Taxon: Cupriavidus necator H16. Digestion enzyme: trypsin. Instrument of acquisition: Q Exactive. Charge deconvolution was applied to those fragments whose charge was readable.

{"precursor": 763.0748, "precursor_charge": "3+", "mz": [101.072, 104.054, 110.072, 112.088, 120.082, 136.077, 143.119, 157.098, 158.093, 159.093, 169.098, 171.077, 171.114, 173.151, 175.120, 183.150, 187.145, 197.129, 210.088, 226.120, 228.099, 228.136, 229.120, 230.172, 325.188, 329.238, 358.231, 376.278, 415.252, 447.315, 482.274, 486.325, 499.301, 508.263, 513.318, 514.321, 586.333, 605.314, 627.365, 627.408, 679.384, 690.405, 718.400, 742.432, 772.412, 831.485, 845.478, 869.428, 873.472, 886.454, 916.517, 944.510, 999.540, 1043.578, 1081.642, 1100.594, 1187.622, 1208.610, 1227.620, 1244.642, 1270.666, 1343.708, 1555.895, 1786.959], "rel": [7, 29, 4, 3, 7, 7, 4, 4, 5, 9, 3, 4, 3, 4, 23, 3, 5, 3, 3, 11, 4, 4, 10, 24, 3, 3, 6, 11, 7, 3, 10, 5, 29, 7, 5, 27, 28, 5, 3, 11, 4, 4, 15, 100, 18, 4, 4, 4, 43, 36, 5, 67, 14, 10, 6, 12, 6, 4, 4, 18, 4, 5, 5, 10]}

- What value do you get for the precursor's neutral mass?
  Take the m/z, subtract 1.00728, multiply what remains by 3, and you get 2286.203 Da.

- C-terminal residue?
  Arginine, R.

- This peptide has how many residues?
  Residues: 19.

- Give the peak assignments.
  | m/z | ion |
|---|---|
| 101.07 | imm. Q |
| 104.05 | imm. M |
| 112.09 | imm. R-NH3 |
| 143.12 | internal-AV-CO |
| 157.10 | internal-GV |
| 158.09 | y1-NH3 |
| 159.09 | imm. W |
| 171.11 | internal-AV |
| 175.12 | y1 |
| 226.12 | internal-PQ |
| 228.14 | internal-IN |
| 229.12 | internal-ID |
| 230.17 | intact tag |
| 325.19 | internal-PQV |
| 358.23 | b1 |
| 415.25 | b2 |
| 482.27 | y4-NH3 |
| 486.33 | a3 |
| 499.30 | y4 |
| 514.32 | b3 |
| 586.33 | y5 |
| 627.41 | b4 |
| 742.43 | b5 |
| 772.41 | y6 |
| 845.48 | a6 |
| 869.43 | y7-NH3 |
| 873.47 | b6 |
| 886.45 | y7 |
| 916.52 | a7 |
| 944.51 | b7 |
| 999.54 | y8 |
| 1043.58 | b8 |
| 1100.59 | b9 |
| 1187.62 | b10 |
| 1227.62 | y11-NH3 |
| 1244.64 | y11 |
| 1270.67 | b11-H2O |
| 1343.71 | y12 |

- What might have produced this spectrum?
  (tmt)-QGVIDMAVGSTINWSPQVR
Probability: 99%

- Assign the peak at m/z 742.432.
  The ion observed at m/z 742.432 is b5. It represents the first 5 residues (QGVID), charge 1+.

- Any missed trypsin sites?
  No.

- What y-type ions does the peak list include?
  y1, y4, y5, y6, y7, y8, y11 and y12.

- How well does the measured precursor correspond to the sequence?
  Theory gives m/z 763.0737; the error is then +1.4 ppm.